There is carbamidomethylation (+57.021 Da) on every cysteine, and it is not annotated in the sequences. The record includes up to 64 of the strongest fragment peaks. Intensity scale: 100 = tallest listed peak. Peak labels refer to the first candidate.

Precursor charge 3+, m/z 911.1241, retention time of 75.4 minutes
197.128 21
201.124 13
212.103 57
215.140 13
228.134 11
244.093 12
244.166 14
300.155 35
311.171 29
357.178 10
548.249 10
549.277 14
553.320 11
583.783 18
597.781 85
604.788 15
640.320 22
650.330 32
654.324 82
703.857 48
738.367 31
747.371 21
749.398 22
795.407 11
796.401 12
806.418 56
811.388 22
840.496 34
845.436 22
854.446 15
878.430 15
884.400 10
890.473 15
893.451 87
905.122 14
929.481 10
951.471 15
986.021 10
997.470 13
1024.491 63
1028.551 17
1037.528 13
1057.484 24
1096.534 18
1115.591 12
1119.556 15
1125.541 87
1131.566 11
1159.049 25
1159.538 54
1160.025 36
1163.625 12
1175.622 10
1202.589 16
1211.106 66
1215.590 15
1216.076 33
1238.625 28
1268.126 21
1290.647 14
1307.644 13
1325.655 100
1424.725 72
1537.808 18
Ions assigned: 197.128 is b2, 201.124 is internal-SL, 212.103 is internal-PN, 215.140 is internal-LT, 228.134 is internal-LN, 311.171 is b3, 549.277 is y4, 597.781 is b11(2+), 650.330 is y5, 654.324 is b12(2+), 703.857 is b13(2+), 738.367 is b14-H2O(2+), 747.371 is b14(2+), 749.398 is y6, 795.407 is b15-NH3(2+), 806.418 is y7, 845.436 is b16-H2O(2+), 854.446 is b16(2+), 893.451 is y8, 905.122 is precursor-H2O(3+), 1024.491 is y9, 1037.528 is y19(2+), 1125.541 is y10, 1202.589 is y22-NH3(2+), 1211.106 is y22(2+), 1238.625 is y11, 1268.126 is y23(2+), 1307.644 is b12, 1325.655 is y12, 1424.725 is y13, 1537.808 is y14
Peptide matches:
  VPNPSYGDLNHLVSLTMSGVTTCLR - 0.99
Molecular formula: C117H191N33O38S2
Calculated monoisotopic mass: 2730.3469 Da
Matched intensity: 66%
Neutral mass: 2730.350 Da
Residues the ladder does not order: V1-P2, P4-Y6, G7-H11, T22-R25

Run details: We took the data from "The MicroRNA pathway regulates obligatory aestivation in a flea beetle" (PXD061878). Source organism: Psylliodes chrysocephalus. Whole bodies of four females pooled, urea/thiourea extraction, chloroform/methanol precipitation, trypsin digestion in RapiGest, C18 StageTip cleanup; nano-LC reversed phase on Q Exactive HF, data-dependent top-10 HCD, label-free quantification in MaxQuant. Experimental condition: material: whole body, adult females (pool of 4). The protease used was trypsin. Note that fragmentation was by HCD.